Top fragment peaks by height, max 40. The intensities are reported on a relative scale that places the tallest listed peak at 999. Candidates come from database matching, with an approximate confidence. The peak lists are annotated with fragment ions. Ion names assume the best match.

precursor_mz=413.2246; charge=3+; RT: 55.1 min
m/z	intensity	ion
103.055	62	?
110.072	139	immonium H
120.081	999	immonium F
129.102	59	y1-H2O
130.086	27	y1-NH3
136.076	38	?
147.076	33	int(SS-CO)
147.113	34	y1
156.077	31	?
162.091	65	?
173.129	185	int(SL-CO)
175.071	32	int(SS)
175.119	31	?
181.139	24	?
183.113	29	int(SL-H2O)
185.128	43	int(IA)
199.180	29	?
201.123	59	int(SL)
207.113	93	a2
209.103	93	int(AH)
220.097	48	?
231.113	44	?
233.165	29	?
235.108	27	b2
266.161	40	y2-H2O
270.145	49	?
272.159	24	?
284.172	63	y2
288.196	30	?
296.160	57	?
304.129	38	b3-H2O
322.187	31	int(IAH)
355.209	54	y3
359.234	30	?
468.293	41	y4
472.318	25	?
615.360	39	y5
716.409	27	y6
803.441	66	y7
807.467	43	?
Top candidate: FSSLSTFIAHK
Match probability: 0.99
Mods: none
Calculated mass: 1236.6503 Da
Error: +1.4 ppm
Matched intensity: 77%
Bond coverage: 8 of 10
Protein: Zinc finger protein ZFPM1 (ZFPM1, Q8IX07)
Position in protein: 983-993
Species: Homo sapiens
Measured neutral mass: 1236.652 Da

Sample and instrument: Species of origin: Homo sapiens. Proteins were subjected to digestion with trypsin. The peptide ions were fragmented by HCD.